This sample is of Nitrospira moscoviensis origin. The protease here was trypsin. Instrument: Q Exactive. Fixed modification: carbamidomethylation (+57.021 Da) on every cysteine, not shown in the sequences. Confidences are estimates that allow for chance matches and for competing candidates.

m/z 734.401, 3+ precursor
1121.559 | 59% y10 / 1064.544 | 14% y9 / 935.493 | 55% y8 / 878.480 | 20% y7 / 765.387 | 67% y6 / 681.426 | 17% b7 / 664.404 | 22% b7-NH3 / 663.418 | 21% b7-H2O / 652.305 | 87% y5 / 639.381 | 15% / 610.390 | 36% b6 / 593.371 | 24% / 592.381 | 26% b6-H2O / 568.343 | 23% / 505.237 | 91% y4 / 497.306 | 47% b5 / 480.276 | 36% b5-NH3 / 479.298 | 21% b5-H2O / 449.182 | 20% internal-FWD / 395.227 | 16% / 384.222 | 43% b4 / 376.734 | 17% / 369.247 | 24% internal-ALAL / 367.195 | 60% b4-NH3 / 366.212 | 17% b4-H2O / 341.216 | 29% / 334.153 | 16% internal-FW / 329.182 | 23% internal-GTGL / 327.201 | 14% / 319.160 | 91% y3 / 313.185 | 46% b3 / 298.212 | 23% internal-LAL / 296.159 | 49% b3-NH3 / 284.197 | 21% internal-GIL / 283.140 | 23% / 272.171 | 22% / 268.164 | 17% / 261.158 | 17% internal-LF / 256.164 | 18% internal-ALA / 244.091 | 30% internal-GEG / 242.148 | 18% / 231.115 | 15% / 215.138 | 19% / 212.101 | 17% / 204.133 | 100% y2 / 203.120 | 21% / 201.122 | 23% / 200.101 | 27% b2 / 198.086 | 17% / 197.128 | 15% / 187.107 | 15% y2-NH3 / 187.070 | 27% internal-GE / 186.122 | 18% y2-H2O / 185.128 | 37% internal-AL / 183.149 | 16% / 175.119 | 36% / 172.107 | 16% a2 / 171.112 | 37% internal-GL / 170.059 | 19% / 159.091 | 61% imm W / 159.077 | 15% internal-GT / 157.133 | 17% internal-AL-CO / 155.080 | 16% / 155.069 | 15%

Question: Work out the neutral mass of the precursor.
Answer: (m/z − 1.00728) × 3 = 2200.181 Da.

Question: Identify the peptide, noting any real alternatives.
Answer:
#1 QALALIAAGTGLGEGILFWDGK: very high, 99%

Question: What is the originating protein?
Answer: Glucokinase (glk, A0A0K2G7X1), residues 152 to 173.

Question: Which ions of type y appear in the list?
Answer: y2, y3, y4, y5, y6, y7, y8, y9 and y10.

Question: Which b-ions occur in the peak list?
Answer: b2, b3, b4, b5, b6 and b7.

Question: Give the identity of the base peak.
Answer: The peak at m/z 204.133 is assigned to y2, which represents the last 2 residues (GK), charge 1+.